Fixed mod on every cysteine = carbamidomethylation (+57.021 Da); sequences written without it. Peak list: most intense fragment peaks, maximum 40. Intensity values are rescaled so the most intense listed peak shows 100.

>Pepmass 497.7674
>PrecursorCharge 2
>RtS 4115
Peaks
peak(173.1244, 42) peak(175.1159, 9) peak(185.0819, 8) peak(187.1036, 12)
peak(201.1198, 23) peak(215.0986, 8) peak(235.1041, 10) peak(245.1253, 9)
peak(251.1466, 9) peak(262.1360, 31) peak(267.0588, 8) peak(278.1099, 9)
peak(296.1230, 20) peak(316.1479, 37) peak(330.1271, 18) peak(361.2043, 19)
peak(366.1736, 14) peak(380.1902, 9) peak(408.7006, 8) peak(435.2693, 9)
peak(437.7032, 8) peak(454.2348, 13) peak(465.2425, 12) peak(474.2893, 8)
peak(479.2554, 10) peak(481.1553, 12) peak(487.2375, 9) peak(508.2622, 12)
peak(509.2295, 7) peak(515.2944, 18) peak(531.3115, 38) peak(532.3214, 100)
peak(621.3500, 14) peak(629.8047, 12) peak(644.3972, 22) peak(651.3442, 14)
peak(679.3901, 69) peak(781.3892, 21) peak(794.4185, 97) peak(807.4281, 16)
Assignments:
175.1159 y1 +R
435.2693 y3 +FL
532.3214 y4 +P
679.3901 y5 +F
794.4185 y6 +D
201.1198 b2 +SL
316.1479 b3 +D
515.2944 y4-NH3
173.1244 a2
245.1253 int FP
Sequences that fit:
1. SLDFPFLR (99%)
PTMs: none
Molecular formula: C48H71N11O12
Calculated mass: 993.5284 Da
Intensity explained: 50%
Bonds covered: 5 of 7
Protein: Phage particle protein (gp38, A9J7C7)
Position in protein: 21-28
Species: Pseudomonas phage
Order not shown by the fragments: S1-L2, F6-L7

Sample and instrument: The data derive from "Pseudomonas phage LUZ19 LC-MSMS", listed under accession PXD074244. The sample is from Pseudomonas phage LUZ19. The peptides result from digestion with trypsin. These spectra were measured on impact II.